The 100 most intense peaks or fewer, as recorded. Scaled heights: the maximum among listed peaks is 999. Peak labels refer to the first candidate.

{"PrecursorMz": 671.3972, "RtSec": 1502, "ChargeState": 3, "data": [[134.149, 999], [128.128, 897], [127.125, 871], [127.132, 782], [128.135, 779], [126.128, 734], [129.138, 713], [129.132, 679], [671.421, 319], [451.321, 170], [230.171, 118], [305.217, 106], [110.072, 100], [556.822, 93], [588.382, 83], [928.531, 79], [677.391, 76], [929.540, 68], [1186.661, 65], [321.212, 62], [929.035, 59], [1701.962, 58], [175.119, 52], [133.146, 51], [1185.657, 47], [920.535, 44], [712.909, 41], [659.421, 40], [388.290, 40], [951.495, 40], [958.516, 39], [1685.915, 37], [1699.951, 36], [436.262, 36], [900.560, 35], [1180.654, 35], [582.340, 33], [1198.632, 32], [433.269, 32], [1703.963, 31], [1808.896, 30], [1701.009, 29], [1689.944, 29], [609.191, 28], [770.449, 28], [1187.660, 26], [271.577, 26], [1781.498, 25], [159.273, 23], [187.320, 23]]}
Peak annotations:
110.072,imm(H)
126.128,tag reporter
127.125,tag reporter
127.132,tag reporter
128.128,tag reporter
128.135,tag reporter
129.132,tag reporter
129.138,tag reporter
133.146,tag reporter
134.149,tag reporter
305.217,tag ion
436.262,b1
451.321,y1
556.822,b4^2
588.382,y2
659.421,y3
677.391,b6^2
712.909,b7^2
770.449,y4-NH3
900.560,y5
Putative peptide: (tmtpro)-MEK(tmtpro)DIQAHK(tmtpro) [90%]
Chemical formula: C70[13C]21H153N17[15N]6O24S
Monoisotopic mass: 2011.1706 Da
Mass error: -0.4 ppm
Bonds covered: 5 of 8
Source protein: Disks large homolog 4 (Dlg4, Q62108)
Location: 589-597
Observed mass: 2011.170 Da

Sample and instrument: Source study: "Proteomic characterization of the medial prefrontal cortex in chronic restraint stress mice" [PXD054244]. Species: Mus musculus. Experimental condition: material: medial prefrontal cortex. Enzyme: trypsin. MS/MS acquired on Orbitrap Fusion Lumos.